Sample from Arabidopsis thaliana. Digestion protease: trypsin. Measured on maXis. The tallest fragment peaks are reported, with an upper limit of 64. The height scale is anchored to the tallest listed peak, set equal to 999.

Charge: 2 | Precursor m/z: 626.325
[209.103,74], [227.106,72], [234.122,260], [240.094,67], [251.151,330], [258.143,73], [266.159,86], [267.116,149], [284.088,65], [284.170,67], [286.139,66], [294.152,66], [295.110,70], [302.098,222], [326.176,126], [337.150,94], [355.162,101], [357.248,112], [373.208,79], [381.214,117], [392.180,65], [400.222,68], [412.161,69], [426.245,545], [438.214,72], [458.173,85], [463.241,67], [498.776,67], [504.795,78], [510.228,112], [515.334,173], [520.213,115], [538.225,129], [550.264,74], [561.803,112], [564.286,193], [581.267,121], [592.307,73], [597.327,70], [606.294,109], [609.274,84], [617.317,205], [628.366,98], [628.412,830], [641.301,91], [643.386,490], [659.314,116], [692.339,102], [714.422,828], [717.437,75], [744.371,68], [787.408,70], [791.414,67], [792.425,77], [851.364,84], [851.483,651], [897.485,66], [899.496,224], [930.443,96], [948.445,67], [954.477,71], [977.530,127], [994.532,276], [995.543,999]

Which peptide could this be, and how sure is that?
{"EDGVHAQNLIR": "99%"}

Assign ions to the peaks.
b3-H2O+ (284.09); b3+ (302.10); y7++ (426.25); a5+ (510.23); y4+ (515.33); b5-H2O+ (520.21); b5+ (538.23); y10++ (561.80); p-H2O++ (617.32); y5+ (643.39); y6+ (714.42); b8+ (851.36); y7+ (851.48)

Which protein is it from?
T-complex protein 1 subunit eta (CCT7, Q9SF16), residues 116 to 126.